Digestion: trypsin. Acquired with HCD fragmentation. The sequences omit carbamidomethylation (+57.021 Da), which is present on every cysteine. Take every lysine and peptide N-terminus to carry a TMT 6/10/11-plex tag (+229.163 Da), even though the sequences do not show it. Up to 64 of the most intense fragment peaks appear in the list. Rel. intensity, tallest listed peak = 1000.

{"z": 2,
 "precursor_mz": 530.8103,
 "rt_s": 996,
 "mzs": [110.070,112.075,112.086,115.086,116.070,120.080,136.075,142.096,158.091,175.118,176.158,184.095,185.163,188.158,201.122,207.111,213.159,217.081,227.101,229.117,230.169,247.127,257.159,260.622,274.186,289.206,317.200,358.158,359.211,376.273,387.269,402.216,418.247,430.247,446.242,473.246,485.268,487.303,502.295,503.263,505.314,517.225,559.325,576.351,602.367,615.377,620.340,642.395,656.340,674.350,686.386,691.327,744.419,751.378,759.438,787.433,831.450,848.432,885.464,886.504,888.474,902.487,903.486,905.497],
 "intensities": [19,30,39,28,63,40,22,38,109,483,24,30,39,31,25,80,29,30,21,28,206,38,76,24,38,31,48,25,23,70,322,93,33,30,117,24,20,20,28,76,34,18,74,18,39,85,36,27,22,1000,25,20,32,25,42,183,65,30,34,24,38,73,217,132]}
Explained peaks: {"175.118": "y1", "274.186": "y2", "387.269": "y3", "502.295": "y4", "615.377": "y5", "744.419": "y6", "317.200": "b1", "446.242": "b2", "559.325": "b3", "674.350": "b4", "787.433": "b5", "886.504": "b6", "158.091": "y1-NH3", "257.159": "y2-NH3", "485.268": "y4-NH3", "656.340": "b4-H2O", "289.206": "a1", "418.247": "a2", "759.438": "a5", "185.163": "internal-IV-CO", "201.122": "internal-LD-CO", "213.159": "internal-IV", "229.117": "internal-LD", "358.158": "internal-ELD", "112.086": "immonium R-NH3", "230.169": "intact tag"}
Top hit: SELDIVR (0.99)
Chemical formula: C43[13C]4H82N11[15N]O15 | Monoisotopic mass: 1059.6127 Da | Precursor error: -6.3 ppm | Measured neutral mass: 1059.606 Da